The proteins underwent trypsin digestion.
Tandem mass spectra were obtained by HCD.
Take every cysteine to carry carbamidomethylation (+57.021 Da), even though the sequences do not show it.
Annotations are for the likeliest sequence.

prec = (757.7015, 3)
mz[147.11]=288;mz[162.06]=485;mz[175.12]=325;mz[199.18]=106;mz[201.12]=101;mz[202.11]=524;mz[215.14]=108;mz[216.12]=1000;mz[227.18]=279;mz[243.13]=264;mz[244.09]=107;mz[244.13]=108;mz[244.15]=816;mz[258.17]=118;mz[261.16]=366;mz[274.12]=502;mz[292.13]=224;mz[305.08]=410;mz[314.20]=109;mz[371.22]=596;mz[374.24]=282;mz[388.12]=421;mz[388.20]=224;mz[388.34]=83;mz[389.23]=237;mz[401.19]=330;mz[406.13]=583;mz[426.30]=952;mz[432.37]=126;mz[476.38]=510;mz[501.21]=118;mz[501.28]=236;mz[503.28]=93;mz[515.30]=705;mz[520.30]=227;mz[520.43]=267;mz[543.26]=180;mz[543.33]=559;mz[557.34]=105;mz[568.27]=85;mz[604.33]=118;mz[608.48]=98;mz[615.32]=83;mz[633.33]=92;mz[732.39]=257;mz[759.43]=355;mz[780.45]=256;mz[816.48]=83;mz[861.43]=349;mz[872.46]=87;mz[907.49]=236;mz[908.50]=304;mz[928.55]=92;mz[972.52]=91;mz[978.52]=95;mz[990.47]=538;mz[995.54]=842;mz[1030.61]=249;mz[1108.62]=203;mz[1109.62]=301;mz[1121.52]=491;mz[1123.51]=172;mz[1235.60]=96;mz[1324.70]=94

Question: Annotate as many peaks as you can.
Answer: 990.47 y8 | 274.12 b3-H2O | 1121.52 y9 | 261.16 y2 | 861.43 y7 | 147.11 y1 | 374.24 y3 | 732.39 b7 | 292.13 b3 | 604.33 y5 | 244.13 y2-NH3 | 503.28 y4 | 633.33 b6 | 615.32 b6-H2O

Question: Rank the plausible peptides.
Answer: GSFLEVVSSMLMEEQTELNK
How sure: high, 99%
Not ruled out: -

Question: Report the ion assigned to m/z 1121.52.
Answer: m/z 1121.52 = y9; the last 9 residues (MEEQTELNK), charge 1+.